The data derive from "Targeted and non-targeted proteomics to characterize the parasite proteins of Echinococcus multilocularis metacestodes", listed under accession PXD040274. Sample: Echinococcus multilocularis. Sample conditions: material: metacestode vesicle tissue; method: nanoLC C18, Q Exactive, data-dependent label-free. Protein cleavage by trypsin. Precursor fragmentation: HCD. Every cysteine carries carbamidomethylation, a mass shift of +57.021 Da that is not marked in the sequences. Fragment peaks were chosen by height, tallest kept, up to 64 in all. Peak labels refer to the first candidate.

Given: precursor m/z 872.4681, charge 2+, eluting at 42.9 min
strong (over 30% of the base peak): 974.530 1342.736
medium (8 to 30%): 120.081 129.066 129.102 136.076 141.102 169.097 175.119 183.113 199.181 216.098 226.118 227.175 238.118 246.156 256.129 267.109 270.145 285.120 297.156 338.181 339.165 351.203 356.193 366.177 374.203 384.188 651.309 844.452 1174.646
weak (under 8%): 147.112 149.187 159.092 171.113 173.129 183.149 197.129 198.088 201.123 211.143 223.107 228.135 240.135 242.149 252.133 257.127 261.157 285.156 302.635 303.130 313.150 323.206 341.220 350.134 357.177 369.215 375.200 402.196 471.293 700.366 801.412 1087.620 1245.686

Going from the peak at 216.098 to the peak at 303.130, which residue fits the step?
With a residue mass of 87.032, serine (S) matches the gap of 87.032.

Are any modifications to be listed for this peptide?
Negative.

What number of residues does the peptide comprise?
It has 17 residues.

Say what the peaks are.
* 175.119 = y1+
* 246.156 = y2+
* 375.200 = y3+
* 651.309 = y5+
* 974.530 = y8+
* 1087.620 = y9+
* 1174.646 = y10+
* 1245.686 = y11+
* 1342.736 = y12+
* 129.066 = b2+
* 216.098 = b3+
* 303.130 = b4+
* 402.196 = b5+
* 198.088 = b3-H2O+
* 285.120 = b4-H2O+
* 384.188 = b5-H2O+
* 374.203 = a5+
* 141.102 = internal PA-CO
* 169.097 = internal PA
* 173.129 = internal SL-CO
* 183.113 = internal SL-H2O
* 183.149 = internal LP-CO
* 197.129 = internal VP
* 199.181 = internal LI-CO
* 201.123 = internal SL
* 211.143 = internal LP
* 227.175 = internal LI
* 238.118 = internal PAS-H2O
* 256.129 = internal PAS
* 369.215 = internal PASL
* 471.293 = internal PLIF
* 120.081 = immonium F

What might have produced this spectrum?
#1 AGSSVPASLPLIFEEAR, 0.99

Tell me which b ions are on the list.
b2, b3, b4 and b5.

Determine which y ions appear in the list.
y1, y2, y3, y5, y8, y9, y10, y11 and y12.